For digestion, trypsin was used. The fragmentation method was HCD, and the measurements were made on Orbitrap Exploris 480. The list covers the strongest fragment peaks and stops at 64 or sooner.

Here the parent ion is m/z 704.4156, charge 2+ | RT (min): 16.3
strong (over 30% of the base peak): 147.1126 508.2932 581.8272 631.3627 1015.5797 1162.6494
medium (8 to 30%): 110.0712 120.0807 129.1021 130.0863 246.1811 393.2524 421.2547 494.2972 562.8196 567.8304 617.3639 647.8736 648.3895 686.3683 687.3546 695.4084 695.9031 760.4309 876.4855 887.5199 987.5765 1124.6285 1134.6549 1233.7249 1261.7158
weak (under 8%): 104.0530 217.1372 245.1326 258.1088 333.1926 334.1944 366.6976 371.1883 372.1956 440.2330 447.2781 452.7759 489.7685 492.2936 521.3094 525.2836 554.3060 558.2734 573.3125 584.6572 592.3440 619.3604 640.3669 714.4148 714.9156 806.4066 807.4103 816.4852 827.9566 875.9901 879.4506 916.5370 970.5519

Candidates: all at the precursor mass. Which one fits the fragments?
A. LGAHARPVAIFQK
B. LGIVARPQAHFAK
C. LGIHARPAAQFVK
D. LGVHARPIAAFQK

C fits best. Number of matched b and y ions: 5 for A, 8 for B, 24 for C and 5 for D.

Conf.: confident, 99%
Explained peaks:
ion	m/z
H immonium	110.0712
F immonium	120.0807
y1-18	129.1021
y1-17	130.0863
y1	147.1126
y2	246.1811
y3	393.2524
b4	421.2547
b5	492.2936
y9^2	494.2972
b10^2	508.2932
y4	521.3094
y10-17^2	554.3060
y10^2	562.8196
b11-17^2	573.3125
b11^2	581.8272
y5	592.3440
y11^2	619.3604
b12^2	631.3627
y12^2	647.8736
b6	648.3895
precursor-18^2	695.4084
precursor-17^2	695.9031
y7	760.4309
b8	816.4852
b9	887.5199
y8	916.5370
y9-17	970.5519
y9	987.5765
b10	1015.5797
y10	1124.6285
a11	1134.6549
b11	1162.6494
a12	1233.7249
b12	1261.7158